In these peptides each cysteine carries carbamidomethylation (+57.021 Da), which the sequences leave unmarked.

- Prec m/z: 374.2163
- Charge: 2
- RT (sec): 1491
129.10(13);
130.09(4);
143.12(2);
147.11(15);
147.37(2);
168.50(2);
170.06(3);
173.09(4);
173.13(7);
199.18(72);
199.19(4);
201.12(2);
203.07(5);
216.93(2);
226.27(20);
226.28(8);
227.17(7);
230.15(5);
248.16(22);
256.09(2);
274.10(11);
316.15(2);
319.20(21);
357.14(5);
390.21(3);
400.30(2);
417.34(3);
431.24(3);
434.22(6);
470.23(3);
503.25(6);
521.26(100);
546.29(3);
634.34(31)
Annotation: 147.11 y1 +K, 248.16 y2 +T, 319.20 y3 +A, 434.22 y4 +D, 521.26 y5 +S, 634.34 y6 +I, 227.17 b2 +LI, 129.10 y1-18, 130.09 y1-17, 230.15 y2-18, 503.25 y5-18, 199.18 a2, 173.09 internal-AT, 173.13 internal-IS-28, 201.12 internal-IS, 203.07 internal-SD, 256.09 internal-SDA-18, 274.10 internal-SDA, 316.15 internal-ISD
Best hit: LISDATK
Probability correct: 99%
Theoretical neutral mass: 746.4174 Da; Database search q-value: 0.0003; Protein: Prohibitin (CHLRE_12g519350v5, A8J633); Organism: Chlamydomonas reinhardtii; Neutral mass: 746.418 Da

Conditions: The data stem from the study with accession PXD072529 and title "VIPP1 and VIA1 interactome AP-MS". Organisms in this study: Synechocystis sp. PCC 6803 and Chlamydomonas reinhardtii. Digitonin lysis, anti-VIPP1 (Protein A Dynabeads) or anti-FLAG M2 immunoprecipitation, SDS-PAGE, in-gel reduction, alkylation and trypsin digestion; nano-LC C18 with Orbitrap Exploris 480 FAIMS DDA or Orbitrap Astral DIA. The sample: extract: co-immunoprecipitation eluate, in-gel trypsin digest. Proteins were subjected to digestion with trypsin. The experiment used HCD for fragmentation.